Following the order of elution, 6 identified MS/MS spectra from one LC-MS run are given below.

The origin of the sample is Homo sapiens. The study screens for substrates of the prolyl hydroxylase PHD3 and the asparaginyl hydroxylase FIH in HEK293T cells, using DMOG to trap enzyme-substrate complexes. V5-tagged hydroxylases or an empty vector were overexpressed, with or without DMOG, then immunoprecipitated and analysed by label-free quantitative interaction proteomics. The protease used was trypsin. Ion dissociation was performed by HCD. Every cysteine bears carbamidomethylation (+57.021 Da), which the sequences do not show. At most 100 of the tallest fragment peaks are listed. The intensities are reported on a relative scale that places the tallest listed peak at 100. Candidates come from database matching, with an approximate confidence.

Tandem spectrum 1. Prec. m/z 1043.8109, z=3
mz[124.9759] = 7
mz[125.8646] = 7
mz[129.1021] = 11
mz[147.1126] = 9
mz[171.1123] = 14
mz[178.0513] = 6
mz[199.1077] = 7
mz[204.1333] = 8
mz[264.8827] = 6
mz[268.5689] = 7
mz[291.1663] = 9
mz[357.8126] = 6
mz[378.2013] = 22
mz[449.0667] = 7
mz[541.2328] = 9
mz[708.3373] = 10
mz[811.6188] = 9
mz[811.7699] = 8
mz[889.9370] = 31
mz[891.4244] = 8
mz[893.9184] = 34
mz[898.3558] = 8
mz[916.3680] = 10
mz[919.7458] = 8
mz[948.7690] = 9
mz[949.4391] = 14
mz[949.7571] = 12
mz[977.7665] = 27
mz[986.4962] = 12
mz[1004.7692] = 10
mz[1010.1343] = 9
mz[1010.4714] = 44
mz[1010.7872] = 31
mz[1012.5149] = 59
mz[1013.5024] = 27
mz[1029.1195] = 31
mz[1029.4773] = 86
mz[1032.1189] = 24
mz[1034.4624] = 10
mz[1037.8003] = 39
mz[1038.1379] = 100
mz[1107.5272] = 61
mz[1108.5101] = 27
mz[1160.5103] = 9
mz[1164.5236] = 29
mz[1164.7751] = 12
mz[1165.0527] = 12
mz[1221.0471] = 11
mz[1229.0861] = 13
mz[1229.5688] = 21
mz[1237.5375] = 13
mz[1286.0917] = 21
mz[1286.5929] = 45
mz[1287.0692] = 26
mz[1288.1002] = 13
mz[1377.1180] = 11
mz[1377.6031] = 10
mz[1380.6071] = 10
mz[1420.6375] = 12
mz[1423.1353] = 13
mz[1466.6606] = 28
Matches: {"TPSSWNENPSKDQGWGGGRQPNQGWSSGK": "high, 90%"}
Ion assignments:
- 147.1126: y1
- 204.1333: y2
- 291.1663: y3
- 378.2013: y4
- 708.3373: y14 2+
- 893.9184: y17 2+
- 1107.5272: y21 2+
- 1229.0861: y23 2+
- 1286.0917: y24 2+
- 948.7690: y26 3+
- 1010.1343: y28 3+
- 199.1077: b2
- 916.3680: b8
- 129.1021: y1-H2O
- 541.2328: b5-H2O
- 898.3558: b8-H2O
- 171.1123: a2
- 1037.8003: prec-H2O 3+
- 1038.1379: prec-NH3 3+
- 1286.5929: y24 2+ isotope

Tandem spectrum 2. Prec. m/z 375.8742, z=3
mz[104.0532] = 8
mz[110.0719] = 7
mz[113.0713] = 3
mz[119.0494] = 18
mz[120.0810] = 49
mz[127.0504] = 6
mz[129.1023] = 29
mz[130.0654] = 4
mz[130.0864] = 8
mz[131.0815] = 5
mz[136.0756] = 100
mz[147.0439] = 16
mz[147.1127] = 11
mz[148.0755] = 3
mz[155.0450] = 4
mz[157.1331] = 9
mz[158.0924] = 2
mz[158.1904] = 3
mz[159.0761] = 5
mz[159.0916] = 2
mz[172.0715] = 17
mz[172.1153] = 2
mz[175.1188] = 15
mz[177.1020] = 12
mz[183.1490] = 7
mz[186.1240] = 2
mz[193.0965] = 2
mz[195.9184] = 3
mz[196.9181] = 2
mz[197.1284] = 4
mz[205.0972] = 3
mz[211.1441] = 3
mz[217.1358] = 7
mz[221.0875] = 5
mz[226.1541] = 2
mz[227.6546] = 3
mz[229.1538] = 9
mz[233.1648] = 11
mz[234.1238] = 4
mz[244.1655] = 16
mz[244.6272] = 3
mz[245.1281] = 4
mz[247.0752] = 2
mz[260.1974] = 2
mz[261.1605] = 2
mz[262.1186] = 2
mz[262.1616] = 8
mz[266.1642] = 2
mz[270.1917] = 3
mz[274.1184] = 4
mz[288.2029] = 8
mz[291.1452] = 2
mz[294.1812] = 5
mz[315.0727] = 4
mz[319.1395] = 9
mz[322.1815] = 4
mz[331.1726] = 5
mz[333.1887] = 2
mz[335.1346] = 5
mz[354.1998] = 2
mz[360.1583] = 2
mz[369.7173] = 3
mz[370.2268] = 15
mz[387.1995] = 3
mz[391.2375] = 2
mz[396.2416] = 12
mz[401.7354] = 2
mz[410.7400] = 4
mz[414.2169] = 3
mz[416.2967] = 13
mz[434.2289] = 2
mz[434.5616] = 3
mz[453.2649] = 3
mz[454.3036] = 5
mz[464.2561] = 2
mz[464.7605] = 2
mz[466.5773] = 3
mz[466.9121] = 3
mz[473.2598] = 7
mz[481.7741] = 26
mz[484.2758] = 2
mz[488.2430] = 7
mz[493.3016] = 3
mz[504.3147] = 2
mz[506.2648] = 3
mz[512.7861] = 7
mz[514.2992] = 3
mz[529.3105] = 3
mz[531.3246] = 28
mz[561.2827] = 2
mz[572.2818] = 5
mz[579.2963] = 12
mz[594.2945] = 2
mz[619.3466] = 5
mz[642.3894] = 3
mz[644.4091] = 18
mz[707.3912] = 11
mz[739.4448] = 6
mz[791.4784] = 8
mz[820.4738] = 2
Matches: {"YGNFIDKLR": "very high, 99%"}
Ion assignments:
- 175.1188: y1
- 288.2029: y2
- 416.2967: y3
- 531.3246: y4
- 266.1642: y4 2+
- 644.4091: y5
- 791.4784: y6
- 396.2416: y6 2+
- 453.2649: y7 2+
- 481.7741: y8 2+
- 335.1346: b3
- 158.0924: y1-NH3
- 270.1917: y2-H2O
- 514.2992: y4-NH3
- 473.2598: y8-NH3 2+
- 193.0965: a2
- 172.0715: internal GN
- 233.1648: internal FI-CO
- 234.1238: internal NF-CO
- 261.1605: internal FI
- 262.1186: internal NF
- 319.1395: internal GNF
- 120.0810: imm(F)
- 136.0756: imm(Y)

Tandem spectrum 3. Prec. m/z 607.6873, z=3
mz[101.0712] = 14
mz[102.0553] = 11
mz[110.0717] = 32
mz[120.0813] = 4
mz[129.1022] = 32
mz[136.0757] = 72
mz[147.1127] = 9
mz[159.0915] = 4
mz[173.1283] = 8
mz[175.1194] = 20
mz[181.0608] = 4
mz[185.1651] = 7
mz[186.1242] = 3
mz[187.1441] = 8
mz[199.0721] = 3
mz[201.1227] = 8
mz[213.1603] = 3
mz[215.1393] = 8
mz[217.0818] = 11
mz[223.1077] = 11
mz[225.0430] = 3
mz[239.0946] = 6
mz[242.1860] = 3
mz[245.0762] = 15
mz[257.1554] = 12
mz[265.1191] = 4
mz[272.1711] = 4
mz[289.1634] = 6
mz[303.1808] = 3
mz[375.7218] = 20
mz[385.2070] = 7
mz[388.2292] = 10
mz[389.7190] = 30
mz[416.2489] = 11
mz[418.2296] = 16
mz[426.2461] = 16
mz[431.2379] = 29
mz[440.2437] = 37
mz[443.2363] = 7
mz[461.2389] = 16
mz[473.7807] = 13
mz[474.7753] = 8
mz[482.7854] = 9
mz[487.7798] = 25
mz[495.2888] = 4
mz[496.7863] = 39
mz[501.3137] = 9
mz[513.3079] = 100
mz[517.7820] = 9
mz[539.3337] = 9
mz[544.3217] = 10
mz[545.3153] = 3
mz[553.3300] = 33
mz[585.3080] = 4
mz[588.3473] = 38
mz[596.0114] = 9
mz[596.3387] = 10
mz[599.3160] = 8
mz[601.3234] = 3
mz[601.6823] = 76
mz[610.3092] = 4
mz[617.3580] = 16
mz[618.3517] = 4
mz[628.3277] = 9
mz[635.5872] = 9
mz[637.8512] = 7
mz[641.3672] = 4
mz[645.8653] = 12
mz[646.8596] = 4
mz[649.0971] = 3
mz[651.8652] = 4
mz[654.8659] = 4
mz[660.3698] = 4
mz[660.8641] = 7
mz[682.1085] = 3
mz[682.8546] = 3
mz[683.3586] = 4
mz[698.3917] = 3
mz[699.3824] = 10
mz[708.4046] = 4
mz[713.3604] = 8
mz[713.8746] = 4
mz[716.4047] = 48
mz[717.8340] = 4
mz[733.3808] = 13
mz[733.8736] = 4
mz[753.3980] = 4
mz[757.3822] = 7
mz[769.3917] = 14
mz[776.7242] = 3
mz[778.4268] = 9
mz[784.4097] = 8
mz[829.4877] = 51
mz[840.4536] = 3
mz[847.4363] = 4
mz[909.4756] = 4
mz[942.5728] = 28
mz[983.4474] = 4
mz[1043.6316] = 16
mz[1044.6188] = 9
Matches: {"RKIDQHTLLQSIVNR": "very high, 99%"}
Ion assignments:
- 175.1194: y1
- 289.1634: y2
- 388.2292: y3
- 501.3137: y4
- 588.3473: y5
- 716.4047: y6
- 829.4877: y7
- 942.5728: y8
- 1043.6316: y9
- 654.8659: y11 2+
- 513.3079: b4
- 641.3672: b5
- 778.4268: b6
- 389.7190: b6 2+
- 440.2437: b7 2+
- 496.7863: b8 2+
- 553.3300: b9 2+
- 617.3580: b10 2+
- 660.8641: b11 2+
- 698.3917: y6-H2O
- 699.3824: y6-NH3
- 645.8653: y11-H2O 2+
- 431.2379: b7-H2O 2+
- 487.7798: b8-H2O 2+
- 544.3217: b9-H2O 2+
- 651.8652: b11-H2O 2+
- 708.4046: b12-H2O 2+
- 601.6823: prec-H2O 3+
- 173.1283: internal SI-CO
- 185.1651: internal IV-CO
- 187.1441: internal TL-CO
- 201.1227: internal SI
- 213.1603: internal IV
- 215.1393: internal TL
- 242.1860: internal KI
- 101.0712: imm(Q)
- 110.0717: imm(H)

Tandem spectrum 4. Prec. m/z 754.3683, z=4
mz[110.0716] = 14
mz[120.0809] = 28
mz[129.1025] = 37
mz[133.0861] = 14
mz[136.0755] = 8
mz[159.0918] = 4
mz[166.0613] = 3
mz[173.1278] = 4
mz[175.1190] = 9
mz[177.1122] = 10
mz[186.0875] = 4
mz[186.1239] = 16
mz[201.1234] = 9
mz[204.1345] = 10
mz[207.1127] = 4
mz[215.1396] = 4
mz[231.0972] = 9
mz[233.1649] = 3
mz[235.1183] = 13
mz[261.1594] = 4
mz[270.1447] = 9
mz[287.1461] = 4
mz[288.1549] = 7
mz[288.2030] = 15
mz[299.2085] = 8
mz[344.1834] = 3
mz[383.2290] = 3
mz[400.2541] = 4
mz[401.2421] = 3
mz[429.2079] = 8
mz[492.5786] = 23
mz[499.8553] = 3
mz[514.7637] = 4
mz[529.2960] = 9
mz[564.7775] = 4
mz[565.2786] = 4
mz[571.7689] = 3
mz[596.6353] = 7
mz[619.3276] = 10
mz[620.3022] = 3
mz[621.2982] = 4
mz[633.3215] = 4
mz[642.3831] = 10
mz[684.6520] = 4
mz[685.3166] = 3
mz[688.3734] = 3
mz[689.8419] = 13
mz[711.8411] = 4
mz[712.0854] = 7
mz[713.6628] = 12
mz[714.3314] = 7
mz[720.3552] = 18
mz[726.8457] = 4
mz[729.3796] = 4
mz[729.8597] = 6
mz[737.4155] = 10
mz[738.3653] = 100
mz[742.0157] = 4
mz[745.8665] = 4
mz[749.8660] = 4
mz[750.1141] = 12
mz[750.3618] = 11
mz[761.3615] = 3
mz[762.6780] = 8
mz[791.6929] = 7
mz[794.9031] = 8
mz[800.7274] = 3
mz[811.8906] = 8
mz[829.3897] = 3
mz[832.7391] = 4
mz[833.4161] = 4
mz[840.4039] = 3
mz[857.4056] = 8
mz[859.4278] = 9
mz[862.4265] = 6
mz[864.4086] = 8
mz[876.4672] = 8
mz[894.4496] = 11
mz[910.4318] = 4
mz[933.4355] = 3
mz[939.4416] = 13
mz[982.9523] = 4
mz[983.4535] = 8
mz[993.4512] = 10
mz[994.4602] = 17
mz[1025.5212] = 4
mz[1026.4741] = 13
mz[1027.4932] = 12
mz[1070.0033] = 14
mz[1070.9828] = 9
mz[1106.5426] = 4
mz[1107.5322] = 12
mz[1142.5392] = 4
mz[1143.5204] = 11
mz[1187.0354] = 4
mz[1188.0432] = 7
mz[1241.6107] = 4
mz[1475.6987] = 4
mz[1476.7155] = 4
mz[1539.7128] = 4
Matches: {"LGKTELSFSSSCEIPHVDGLHSSEELR": "very high, 99%"}
Ion assignments:
- 175.1190: y1
- 288.2030: y2
- 633.3215: y5
- 720.3552: y6
- 857.4056: y7
- 429.2079: y7 2+
- 1142.5392: y10
- 571.7689: y10 2+
- 1241.6107: y11
- 621.2982: y11 2+
- 689.8419: y12 2+
- 1475.6987: y13
- 738.3653: y13 2+
- 492.5786: y13 3+
- 794.9031: y14 2+
- 859.4278: y15 2+
- 939.4416: y16 2+
- 982.9523: y17 2+
- 1026.4741: y18 2+
- 684.6520: y18 3+
- 1070.0033: y19 2+
- 713.6628: y19 3+
- 1143.5204: y20 2+
- 762.6780: y20 3+
- 1187.0354: y21 2+
- 791.6929: y21 3+
- 829.3897: y22 3+
- 711.8411: y25 4+
- 299.2085: b3
- 400.2541: b4
- 529.2960: b5
- 642.3831: b6
- 876.4672: b8
- 1539.7128: b14
- 994.4602: b18 2+
- 729.8597: y13-NH3 2+
- 383.2290: b4-NH3
- 761.3615: b14-H2O 2+
- 749.8660: prec-H2O 4+
- 750.1141: prec-NH3 4+
- 173.1278: internal LS-CO
- 186.1239: internal GK
- 201.1234: internal LS
- 231.0972: internal TE
- 235.1183: internal PH
- 344.1834: internal TEL
- 110.0716: imm(H)
- 120.0809: imm(F)
- 712.0854: y25 4+ isotope
- 750.3618: prec-NH3 4+ isotope
- 983.4535: y17 2+ isotope

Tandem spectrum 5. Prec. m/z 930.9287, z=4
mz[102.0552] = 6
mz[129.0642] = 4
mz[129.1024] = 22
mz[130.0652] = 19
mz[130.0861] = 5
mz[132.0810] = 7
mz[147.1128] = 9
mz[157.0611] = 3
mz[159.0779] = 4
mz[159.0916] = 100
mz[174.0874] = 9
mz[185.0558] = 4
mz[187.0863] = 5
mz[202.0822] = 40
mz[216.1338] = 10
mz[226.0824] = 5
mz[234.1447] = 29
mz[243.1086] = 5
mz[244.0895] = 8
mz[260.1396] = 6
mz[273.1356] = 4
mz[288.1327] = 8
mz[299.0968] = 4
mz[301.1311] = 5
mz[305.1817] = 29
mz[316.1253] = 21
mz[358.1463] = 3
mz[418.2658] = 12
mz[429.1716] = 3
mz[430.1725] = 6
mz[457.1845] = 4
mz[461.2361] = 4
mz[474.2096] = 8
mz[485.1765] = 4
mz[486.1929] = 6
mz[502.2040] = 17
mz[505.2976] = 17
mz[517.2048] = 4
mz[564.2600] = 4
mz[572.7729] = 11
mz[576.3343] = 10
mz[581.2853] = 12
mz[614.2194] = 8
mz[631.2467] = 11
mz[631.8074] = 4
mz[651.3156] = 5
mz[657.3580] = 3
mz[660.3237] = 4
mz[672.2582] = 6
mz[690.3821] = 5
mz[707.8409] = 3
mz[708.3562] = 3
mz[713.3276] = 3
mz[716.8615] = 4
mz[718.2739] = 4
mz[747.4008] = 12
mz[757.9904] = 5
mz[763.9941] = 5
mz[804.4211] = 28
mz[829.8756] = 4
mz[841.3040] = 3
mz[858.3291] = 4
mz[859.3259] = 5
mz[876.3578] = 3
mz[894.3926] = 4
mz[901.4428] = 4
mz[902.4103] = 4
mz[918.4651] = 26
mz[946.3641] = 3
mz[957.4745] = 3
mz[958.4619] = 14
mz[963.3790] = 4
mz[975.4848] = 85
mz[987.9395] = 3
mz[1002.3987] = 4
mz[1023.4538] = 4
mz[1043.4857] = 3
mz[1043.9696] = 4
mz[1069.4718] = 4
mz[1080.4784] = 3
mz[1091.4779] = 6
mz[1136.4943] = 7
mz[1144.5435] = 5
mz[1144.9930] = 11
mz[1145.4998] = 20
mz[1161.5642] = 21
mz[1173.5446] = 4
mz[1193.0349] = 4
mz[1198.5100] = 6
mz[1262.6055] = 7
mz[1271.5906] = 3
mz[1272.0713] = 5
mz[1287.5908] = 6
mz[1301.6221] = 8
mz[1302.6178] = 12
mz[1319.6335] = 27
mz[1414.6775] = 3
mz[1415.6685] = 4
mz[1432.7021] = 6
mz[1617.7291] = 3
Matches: {"NSNWESSASKPVSGWGEGGQNEIGTWGNGGNASLASK": "very high, 99%"}
Ion assignments:
- 147.1128: y1
- 234.1447: y2
- 305.1817: y3
- 418.2658: y4
- 505.2976: y5
- 576.3343: y6
- 690.3821: y7
- 747.4008: y8
- 804.4211: y9
- 918.4651: y10
- 975.4848: y11
- 1161.5642: y12
- 581.2853: y12 2+
- 1262.6055: y13
- 631.8074: y13 2+
- 1319.6335: y14
- 660.3237: y14 2+
- 716.8615: y15 2+
- 202.0822: b2
- 316.1253: b3
- 502.2040: b4
- 631.2467: b5
- 718.2739: b6
- 963.3790: b9
- 1091.4779: b10
- 1287.5908: b12
- 1617.7291: b15
- 1023.4538: b20 2+
- 1080.4784: b21 2+
- 1144.9930: b22 2+
- 129.1024: y1-H2O
- 130.0861: y1-NH3
- 216.1338: y2-H2O
- 901.4428: y10-NH3
- 957.4745: y11-H2O
- 958.4619: y11-NH3
- 1144.5435: y12-NH3
- 572.7729: y12-NH3 2+
- 1301.6221: y14-H2O
- 1302.6178: y14-NH3
- 651.3156: y14-H2O 2+
- 1043.4857: y22-H2O 2+
- 1043.9696: y22-NH3 2+
- 185.0558: b2-NH3
- 299.0968: b3-NH3
- 485.1765: b4-NH3
- 614.2194: b5-NH3
- 858.3291: b8-H2O
- 859.3259: b8-NH3
- 174.0874: a2
- 288.1327: a3
- 474.2096: a4
- 159.0779: internal SA
- 243.1086: internal QN
- 273.1356: internal NW-CO
- 301.1311: internal NW
- 429.1716: internal GQNE
- 430.1725: internal NWE
- 517.2048: internal SNWE
- 102.0552: imm(E)
- 159.0916: imm(W)
- 1145.4998: b22 2+ isotope

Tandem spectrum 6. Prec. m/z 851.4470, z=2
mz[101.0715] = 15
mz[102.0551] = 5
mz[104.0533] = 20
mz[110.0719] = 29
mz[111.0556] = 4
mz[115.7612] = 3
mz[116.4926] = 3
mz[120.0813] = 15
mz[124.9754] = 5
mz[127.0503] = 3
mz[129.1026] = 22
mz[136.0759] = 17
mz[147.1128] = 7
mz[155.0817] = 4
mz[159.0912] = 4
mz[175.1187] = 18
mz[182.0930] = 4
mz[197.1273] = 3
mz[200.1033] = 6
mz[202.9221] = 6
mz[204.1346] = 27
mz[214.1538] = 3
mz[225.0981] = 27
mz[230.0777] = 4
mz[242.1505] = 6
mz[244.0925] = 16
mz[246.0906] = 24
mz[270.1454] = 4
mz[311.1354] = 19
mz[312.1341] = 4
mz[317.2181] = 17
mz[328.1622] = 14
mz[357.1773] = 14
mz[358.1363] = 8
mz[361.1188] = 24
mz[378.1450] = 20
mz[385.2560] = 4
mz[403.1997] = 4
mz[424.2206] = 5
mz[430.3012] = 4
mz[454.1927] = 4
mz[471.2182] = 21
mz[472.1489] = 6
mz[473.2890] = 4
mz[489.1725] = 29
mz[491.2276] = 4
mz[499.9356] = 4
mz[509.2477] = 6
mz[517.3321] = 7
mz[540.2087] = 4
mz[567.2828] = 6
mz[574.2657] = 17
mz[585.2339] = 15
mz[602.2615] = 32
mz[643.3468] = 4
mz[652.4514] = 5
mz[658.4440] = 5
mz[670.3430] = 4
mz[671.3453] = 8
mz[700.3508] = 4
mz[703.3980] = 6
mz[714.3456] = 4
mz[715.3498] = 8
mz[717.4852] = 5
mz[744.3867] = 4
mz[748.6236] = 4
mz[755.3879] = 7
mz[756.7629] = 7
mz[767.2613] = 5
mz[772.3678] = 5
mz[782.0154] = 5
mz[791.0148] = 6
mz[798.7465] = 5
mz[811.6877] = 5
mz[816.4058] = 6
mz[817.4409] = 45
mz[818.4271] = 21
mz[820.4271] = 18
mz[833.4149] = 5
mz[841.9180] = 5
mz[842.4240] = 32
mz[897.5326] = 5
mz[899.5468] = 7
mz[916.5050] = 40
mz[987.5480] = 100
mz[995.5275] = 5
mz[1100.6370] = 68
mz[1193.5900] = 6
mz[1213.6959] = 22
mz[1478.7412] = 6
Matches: {"MNDQLIAVNGESLLGK": "very high, 99%"}
Ion assignments:
- 147.1128: y1
- 204.1346: y2
- 317.2181: y3
- 430.3012: y4
- 517.3321: y5
- 703.3980: y7
- 817.4409: y8
- 916.5050: y9
- 987.5480: y10
- 1100.6370: y11
- 1213.6959: y12
- 246.0906: b2
- 361.1188: b3
- 489.1725: b4
- 602.2615: b5
- 715.3498: b6
- 129.1026: y1-H2O
- 472.1489: b4-NH3
- 585.2339: b5-NH3
- 574.2657: a5
- 214.1538: internal QL-CO
- 230.0777: internal ND
- 242.1505: internal QL
- 244.0925: internal DQ
- 357.1773: internal DQL
- 358.1363: internal NDQ
- 471.2182: internal NDQL
- 101.0715: imm(Q)
- 102.0551: imm(E)
- 104.0533: imm(M)